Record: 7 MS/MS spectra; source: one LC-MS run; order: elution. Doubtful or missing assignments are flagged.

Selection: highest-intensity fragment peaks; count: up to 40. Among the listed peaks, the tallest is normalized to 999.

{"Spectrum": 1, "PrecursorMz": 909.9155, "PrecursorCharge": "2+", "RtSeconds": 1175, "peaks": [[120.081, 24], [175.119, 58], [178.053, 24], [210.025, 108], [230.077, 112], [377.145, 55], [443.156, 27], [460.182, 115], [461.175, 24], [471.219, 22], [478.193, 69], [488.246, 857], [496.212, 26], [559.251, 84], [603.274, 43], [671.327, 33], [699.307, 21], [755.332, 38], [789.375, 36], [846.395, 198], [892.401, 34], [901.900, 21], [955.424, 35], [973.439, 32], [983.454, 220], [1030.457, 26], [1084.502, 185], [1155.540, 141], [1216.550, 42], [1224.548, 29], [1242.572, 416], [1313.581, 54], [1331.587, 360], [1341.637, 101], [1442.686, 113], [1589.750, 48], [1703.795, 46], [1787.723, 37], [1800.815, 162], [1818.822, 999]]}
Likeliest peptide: DNFTVSATHGSVDPSER (prob. 99%)
Matched peaks: 120.081 is immonium F; 175.119 is y1; 230.077 is b2; 377.145 is b3; 460.182 is b4-H2O; 471.219 is y4-NH3; 478.193 is b4; 488.246 is y4; 559.251 is b11²⁺; 603.274 is y5; 671.327 is y13²⁺; 789.375 is y7; 846.395 is y8; 955.424 is b9-H2O; 973.439 is b9; 983.454 is y9; 1030.457 is b10; 1084.502 is y10; 1155.540 is y11; 1216.550 is b12; 1242.572 is y12; 1313.581 is b13-H2O; 1331.587 is b13; 1341.637 is y13; 1442.686 is y14; 1589.750 is y15; 1703.795 is y16; 1818.822 is prec

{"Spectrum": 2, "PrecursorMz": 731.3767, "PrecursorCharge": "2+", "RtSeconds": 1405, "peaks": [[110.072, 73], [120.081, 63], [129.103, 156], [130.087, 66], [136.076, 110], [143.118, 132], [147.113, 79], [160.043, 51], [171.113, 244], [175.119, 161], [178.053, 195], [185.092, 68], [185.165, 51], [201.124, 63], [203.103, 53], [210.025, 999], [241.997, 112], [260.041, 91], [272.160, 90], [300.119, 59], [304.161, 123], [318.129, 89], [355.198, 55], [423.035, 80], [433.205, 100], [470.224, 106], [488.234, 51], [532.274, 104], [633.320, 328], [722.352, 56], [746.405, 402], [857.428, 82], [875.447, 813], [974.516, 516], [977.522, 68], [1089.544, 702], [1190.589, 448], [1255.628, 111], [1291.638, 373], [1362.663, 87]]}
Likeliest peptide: VATTDVELTVEER (prob. 99%)
Matched peaks: 143.118 is a2; 171.113 is b2; 175.119 is y1; 185.092 is internal TT-H2O; 201.124 is internal TV; 203.103 is internal TT; 272.160 is b3; 300.119 is internal TTD-H2O; 304.161 is y2; 318.129 is internal TTD; 355.198 is b4-H2O; 433.205 is y3; 470.224 is b5-H2O; 488.234 is b5; 532.274 is y4; 633.320 is y5; 746.405 is y6; 875.447 is y7; 974.516 is y8; 1089.544 is y9; 1190.589 is y10; 1291.638 is y11; 1362.663 is y12

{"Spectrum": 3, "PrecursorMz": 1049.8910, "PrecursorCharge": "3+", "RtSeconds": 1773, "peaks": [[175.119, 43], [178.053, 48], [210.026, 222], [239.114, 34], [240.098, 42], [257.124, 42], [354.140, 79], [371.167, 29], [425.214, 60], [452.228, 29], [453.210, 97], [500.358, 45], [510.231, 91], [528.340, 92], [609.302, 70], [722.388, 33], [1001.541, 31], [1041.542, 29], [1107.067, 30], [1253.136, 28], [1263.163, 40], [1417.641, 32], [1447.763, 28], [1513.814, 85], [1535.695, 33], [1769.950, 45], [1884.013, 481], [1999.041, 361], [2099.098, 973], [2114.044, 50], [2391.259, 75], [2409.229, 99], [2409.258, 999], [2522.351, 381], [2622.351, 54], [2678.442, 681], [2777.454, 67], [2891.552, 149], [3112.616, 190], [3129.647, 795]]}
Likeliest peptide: EQNVGVLPVVDNNQKPC(cam)GIVTDRDIVLR (prob. 60%)
Matched peaks: 175.119 is y1; 240.098 is b2-H2O; 354.140 is b3-H2O; 453.210 is b4-H2O; 500.358 is y4; 510.231 is b5-H2O; 609.302 is b6-H2O; 722.388 is b7-H2O; 1513.814 is y13; 1884.013 is y16; 2391.259 is y21-NH3

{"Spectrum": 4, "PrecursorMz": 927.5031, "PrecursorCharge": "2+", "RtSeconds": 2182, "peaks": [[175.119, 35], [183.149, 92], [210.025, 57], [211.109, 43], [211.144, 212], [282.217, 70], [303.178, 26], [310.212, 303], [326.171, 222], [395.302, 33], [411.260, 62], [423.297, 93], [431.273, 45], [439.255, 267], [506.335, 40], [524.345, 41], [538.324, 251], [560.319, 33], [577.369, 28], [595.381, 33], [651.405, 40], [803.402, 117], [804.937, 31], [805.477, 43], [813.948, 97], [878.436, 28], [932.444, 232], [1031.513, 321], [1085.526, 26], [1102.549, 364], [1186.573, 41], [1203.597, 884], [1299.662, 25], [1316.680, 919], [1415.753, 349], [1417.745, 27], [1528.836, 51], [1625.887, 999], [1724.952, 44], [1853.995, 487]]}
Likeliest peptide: (ac)-SVPLVITAVENEEKQR (prob. 99%)
Matched peaks: 175.119 is y1; 183.149 is internal PL-CO; 211.109 is b2-H2O; 211.144 is internal PL; 303.178 is y2; 310.212 is internal VPL; 326.171 is b3; 411.260 is a4; 423.297 is internal PLVI; 431.273 is y3; 439.255 is b4; 524.345 is internal PLVIT; 538.324 is b5; 560.319 is y4; 595.381 is internal PLVITA; 651.405 is b6; 803.402 is y6; 804.937 is y14-NH3²⁺; 805.477 is b8-H2O; 932.444 is y7; 1031.513 is y8; 1085.526 is y9-NH3; 1102.549 is y9; 1186.573 is y10-NH3; 1203.597 is y10; 1299.662 is y11-NH3; 1316.680 is y11; 1415.753 is y12; 1528.836 is y13; 1625.887 is y14; 1724.952 is y15; 1853.995 is prec

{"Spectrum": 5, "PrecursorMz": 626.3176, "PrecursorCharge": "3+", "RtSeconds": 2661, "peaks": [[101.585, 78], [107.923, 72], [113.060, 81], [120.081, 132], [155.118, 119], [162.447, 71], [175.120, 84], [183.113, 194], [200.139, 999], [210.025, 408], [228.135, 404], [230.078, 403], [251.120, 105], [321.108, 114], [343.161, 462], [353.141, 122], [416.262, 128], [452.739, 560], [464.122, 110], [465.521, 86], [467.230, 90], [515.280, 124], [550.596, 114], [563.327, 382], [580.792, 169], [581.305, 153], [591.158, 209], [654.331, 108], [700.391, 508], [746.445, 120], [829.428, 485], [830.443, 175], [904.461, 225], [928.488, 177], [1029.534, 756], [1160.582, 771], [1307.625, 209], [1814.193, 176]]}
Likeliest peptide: NLDNLFMTVEHFLQR (prob. 99%)
Matched peaks: 120.081 is immonium F; 175.120 is y1; 200.139 is a2; 228.135 is b2; 230.078 is internal DN; 343.161 is b3; 416.262 is y3; 515.280 is y8²⁺; 563.327 is y4; 580.792 is y9²⁺; 654.331 is y10²⁺; 700.391 is y5; 829.428 is y6; 928.488 is y7; 1029.534 is y8; 1160.582 is y9

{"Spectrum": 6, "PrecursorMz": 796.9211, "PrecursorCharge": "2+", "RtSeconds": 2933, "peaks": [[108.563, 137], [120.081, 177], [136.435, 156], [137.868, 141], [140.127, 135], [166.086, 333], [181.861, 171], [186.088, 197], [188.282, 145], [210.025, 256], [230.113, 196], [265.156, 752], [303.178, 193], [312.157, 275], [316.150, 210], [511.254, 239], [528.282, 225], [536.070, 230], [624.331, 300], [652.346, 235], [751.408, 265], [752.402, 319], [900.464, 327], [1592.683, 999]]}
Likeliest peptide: NATQLLGAMLDTVVF (prob. 90%)
Matched peaks: 120.081 is immonium F; 166.086 is y1; 186.088 is b2; 230.113 is internal TQ; 265.156 is y2; 316.150 is internal DTV; 511.254 is b5-NH3; 528.282 is b5; 624.331 is b6-NH3; 751.408 is b8-H2O; 752.402 is b8-NH3; 900.464 is b9

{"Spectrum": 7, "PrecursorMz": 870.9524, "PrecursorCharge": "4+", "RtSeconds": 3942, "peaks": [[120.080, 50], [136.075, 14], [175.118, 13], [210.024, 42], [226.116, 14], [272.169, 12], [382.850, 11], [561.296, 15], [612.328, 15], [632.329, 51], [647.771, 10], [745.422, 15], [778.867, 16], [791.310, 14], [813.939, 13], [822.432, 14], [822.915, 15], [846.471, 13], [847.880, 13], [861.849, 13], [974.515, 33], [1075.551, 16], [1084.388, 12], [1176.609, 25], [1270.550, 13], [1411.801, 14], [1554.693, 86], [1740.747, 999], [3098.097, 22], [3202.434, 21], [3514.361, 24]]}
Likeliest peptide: LENVGVSAYDGTLAFLTSPQLQTTGATIASVEAR (prob. 60%)
Matched peaks: 120.080 is immonium F; 136.075 is immonium Y; 175.118 is y1; 561.296 is y5; 612.328 is b6; 632.329 is y6; 745.422 is y7; 846.471 is y8; 974.515 is y10; 1075.551 is y11; 1176.609 is y12

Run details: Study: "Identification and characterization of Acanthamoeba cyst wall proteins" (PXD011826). The sample comes from Acanthamoeba castellanii str. Neff. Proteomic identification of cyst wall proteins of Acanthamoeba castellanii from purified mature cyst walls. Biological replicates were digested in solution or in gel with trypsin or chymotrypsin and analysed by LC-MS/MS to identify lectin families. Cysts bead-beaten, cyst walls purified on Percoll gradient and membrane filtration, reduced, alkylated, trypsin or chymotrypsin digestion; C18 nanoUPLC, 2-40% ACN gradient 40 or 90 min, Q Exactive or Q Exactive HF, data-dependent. Recorded for this sample: strain: Neff; material: purified mature cyst walls. The enzyme used for digestion was trypsin.